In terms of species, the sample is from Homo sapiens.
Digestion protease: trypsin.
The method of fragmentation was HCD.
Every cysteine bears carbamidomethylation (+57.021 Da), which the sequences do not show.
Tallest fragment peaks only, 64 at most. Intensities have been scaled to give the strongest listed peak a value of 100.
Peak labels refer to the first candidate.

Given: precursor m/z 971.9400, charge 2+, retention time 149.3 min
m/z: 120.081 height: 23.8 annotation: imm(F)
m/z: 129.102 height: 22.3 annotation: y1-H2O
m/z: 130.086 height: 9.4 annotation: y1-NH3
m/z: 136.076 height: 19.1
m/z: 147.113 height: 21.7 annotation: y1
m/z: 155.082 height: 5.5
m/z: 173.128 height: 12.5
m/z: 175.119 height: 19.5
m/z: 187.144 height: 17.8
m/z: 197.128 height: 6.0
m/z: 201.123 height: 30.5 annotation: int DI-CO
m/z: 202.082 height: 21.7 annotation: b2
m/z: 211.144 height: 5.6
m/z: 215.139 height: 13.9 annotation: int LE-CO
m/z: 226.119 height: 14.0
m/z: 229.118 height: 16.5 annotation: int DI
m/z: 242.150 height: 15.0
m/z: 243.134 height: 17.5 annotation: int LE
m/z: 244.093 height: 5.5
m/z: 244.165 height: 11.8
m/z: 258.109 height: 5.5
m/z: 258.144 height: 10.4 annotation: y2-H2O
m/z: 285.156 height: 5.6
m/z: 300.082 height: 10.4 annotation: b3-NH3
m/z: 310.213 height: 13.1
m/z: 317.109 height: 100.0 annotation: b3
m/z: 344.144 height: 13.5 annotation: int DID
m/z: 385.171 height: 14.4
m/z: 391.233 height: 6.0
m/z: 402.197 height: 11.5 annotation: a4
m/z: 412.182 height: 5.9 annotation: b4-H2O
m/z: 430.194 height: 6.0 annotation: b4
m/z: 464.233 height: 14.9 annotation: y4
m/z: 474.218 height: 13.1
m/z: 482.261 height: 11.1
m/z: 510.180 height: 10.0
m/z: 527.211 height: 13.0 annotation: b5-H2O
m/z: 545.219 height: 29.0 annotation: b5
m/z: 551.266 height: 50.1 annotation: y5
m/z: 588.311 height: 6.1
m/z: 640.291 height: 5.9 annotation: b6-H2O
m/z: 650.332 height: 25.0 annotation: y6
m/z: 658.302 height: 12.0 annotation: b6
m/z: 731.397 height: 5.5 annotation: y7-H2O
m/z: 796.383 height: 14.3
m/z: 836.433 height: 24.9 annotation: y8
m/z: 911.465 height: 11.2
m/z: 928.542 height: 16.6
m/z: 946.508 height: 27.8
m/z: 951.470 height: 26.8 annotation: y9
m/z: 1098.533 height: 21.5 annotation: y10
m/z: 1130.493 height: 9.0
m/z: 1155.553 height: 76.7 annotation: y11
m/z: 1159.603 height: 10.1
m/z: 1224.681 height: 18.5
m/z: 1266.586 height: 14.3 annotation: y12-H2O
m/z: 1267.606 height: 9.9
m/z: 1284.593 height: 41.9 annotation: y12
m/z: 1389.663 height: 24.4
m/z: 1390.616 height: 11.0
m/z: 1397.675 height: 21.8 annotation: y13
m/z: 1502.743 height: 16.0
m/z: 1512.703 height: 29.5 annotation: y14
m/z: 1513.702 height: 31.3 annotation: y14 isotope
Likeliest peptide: SNDIDLEGFDSVVSSTEK isolated at M+1, highly likely, 90%
Formula: C81H128N20O35 | Bonds covered: 13 of 17 | From protein: SH3 domain-containing kinase-binding protein 1 (SH3KBP1, Q96B97) | Organism: Homo sapiens | Measured neutral mass: 1941.865 Da (M+1 peak) | Order not shown by the fragments: S1-N2, S11-V12, S15-E17